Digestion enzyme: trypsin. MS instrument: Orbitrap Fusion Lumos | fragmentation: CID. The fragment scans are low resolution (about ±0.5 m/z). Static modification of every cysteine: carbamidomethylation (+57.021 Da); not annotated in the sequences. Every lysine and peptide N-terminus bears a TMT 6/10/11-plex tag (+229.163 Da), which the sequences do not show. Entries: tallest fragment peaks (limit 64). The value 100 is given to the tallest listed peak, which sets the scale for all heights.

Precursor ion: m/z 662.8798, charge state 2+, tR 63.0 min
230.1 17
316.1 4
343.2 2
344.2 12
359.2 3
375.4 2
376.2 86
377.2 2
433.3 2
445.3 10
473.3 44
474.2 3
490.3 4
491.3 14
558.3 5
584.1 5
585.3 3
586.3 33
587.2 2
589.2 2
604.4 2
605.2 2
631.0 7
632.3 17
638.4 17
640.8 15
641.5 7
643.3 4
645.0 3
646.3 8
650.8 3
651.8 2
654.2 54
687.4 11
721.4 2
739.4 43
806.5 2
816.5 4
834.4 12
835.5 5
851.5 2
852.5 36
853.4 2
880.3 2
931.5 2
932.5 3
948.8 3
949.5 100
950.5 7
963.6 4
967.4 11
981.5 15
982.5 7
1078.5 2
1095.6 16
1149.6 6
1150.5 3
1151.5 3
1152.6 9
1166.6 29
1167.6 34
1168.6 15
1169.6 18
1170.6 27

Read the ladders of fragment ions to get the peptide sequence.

Neutral mass 1323.745 Da (precursor m/z 662.8798, 2+).

y series, C-terminal end first, starting from the mass of water plus a proton (19.018):
y1 376.2: +357.2 = K(+229.16)
y2 491.3: +115.1 = D
y3 638.4: +147.1 = F
y4 739.4: +101.0 = T
y5 852.5: +113.1 = L/I
y6 981.5: +129.0 = E
Step from the final y ion to the whole peptide (MH+): 343.3 = N with the terminal +229.16

With a proton (1.007) as the starting point, the b ladder from the N-terminus reads:
b1 344.2: +343.2 = N with the terminal +229.16
b2 473.3: +129.1 = E
b3 586.3: +113.0 = L/I
b4 687.4: +101.1 = T
b5 834.4: +147.0 = F
b6 949.5: +115.1 = D
Difference between MH+ less water and the last b ion: 357.2 = K(+229.16)

NEITFDK matches; calculated mass 1323.744 Da. Telling L from I takes more than these masses.

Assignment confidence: very high
What each peak is:
316.1: a1
344.2: b1
359.2: y1-NH3
376.2: y1
377.2: y1 13C
445.3: a2
473.3: b2
491.3: y2
558.3: a3
586.3: b3
587.2: b3 13C
638.4: y3
654.2: precursor-H2O^2+
687.4: b4
721.4: y4-H2O
739.4: y4
816.5: b5-H2O
834.4: b5
852.5: y5
853.4: y5 13C
931.5: b6-H2O
932.5: b6-NH3
949.5: b6
950.5: b6 13C
963.6: y6-H2O
981.5: y6
982.5: y6 13C